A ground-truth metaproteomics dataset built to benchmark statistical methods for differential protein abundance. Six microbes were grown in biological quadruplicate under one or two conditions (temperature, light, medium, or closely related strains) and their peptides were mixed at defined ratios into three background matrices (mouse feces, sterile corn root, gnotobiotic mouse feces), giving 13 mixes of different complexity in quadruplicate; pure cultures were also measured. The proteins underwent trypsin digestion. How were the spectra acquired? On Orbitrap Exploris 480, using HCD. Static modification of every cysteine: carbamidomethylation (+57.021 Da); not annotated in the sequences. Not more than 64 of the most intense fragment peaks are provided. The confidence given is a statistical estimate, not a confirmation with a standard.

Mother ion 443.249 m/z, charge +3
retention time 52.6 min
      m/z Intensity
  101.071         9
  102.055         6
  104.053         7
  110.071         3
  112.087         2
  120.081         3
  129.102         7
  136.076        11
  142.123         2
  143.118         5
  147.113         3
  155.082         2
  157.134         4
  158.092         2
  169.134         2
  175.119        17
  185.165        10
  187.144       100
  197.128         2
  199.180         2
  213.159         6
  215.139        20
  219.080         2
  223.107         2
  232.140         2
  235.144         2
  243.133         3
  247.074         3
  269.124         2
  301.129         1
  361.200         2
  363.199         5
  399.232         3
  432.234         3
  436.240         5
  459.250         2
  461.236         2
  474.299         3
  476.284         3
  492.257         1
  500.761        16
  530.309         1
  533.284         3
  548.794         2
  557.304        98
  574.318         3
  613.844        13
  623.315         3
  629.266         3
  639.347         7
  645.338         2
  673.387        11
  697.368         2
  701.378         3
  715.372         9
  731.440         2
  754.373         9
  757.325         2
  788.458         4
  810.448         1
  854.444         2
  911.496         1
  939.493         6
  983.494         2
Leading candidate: TLLERPSNLER (confidence 99%)
Modified residues: none
Chemical formula: C56H98N18O19
Intensity explained: 64%
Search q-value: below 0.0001
Neutral mass: 1326.725 Da
Fragment ions: y1 +R (175.119), y6 (715.372), y7²⁺ +R (436.240), y8²⁺ +E (500.761), y9²⁺ +L (557.304), y10²⁺ +L (613.844), b2 +TL (215.139), b7²⁺ (399.232), b8 +N (911.496), y1-NH3 (158.092), y6-H2O (697.368), y7-NH3 (854.444), y8-NH3 (983.494), y9-NH3²⁺ (548.794), b2-H2O (197.128), a2 (187.144), internal-LE (243.133), imm. E (102.055), imm. R-NH3 (112.087)
Likely co-fragmented peptide: MDYISTR (2+, m/z 443.21): b2 (247.074), y3 (363.199), y4 (476.284), y5 (639.347), y6 (754.373)